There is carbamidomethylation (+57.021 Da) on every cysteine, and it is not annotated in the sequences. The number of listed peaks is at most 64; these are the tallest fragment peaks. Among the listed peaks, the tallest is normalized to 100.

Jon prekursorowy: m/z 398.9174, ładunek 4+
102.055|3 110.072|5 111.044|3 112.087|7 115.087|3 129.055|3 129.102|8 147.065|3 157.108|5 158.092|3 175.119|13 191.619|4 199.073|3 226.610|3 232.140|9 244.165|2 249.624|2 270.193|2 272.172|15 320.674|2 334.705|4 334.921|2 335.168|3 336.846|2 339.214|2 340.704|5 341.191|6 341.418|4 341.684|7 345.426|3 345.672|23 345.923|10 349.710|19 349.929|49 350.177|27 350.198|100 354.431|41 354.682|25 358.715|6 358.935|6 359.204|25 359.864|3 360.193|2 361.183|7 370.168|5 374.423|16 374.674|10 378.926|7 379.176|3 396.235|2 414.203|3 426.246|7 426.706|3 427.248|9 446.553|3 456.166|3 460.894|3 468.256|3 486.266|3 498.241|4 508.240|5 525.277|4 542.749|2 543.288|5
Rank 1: unidentified

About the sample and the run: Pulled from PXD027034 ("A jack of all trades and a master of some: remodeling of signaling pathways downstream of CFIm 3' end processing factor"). Origin (species): Homo sapiens. Sample conditions: material: cultured cells (cell line). The measurements were made on Q Exactive HF.